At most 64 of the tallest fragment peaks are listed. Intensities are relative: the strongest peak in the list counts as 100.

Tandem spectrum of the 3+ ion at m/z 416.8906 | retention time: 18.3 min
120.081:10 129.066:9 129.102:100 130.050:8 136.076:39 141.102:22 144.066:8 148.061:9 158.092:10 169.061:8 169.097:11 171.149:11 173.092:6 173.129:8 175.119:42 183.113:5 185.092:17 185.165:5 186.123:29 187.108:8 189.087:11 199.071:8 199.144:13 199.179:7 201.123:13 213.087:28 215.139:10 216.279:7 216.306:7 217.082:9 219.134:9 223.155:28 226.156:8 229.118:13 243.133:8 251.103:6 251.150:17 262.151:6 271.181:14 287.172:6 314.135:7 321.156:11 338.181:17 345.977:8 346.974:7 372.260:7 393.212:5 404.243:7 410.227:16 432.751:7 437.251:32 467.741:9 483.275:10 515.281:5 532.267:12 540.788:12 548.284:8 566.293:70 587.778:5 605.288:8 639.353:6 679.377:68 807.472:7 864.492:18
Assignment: APDTGKIEVYR
Confidence in the match: 0.99
Alternative assignments: none close
Modifications: none
Molecular formula: C55H89N15O18
Monoisotopic mass: 1247.6510 Da
Matched intensity: 58%
Cleavages seen: 10 of 10
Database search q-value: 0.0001
Observed mass: 1247.650 Da
Cleavage: one end was not made by the enzyme
Identified fragments:
120.081 10 none
129.066 9 none
129.102 100 none
130.050 8 none
136.076 39 imm Y
141.102 22 a2
144.066 8 none
148.061 9 none
158.092 10 y1-NH3
169.061 8 none
169.097 11 b2
171.149 11 none
173.092 6 none
173.129 8 none
175.119 42 y1
183.113 5 none
185.092 17 PD-CO internal
185.165 5 none
186.123 29 GK internal
187.108 8 none
189.087 11 DT-CO internal
199.071 8 DT-H2O internal
199.144 13 none
199.179 7 none
201.123 13 EV-CO internal
213.087 28 PD internal
215.139 10 IE-CO internal
216.279 7 none
216.306 7 none
217.082 9 DT internal
219.134 9 none
223.155 28 none
226.156 8 none
229.118 13 EV internal
243.133 8 IE internal
251.103 6 none
251.150 17 none
262.151 6 none
271.181 14 none
287.172 6 TGK internal
314.135 7 PDT internal
321.156 11 y2-NH3
338.181 17 y2
345.977 8 none
346.974 7 none
372.260 7 none
393.212 5 y10³⁺
404.243 7 y6²⁺
410.227 16 none
432.751 7 y7²⁺
437.251 32 y3
467.741 9 none
483.275 10 y8²⁺
515.281 5 none
532.267 12 none
540.788 12 y9²⁺
548.284 8 y4-H2O
566.293 70 y4
587.778 5 none
605.288 8 none
639.353 6 none
679.377 68 y5
807.472 7 y6
864.492 18 y7

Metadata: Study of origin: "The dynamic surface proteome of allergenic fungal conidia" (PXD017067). Conditions of this sample: organism: Alternaria alternata; material: resting conidia. The peptides result from digestion with trypsin. The peptides were measured on Q Exactive.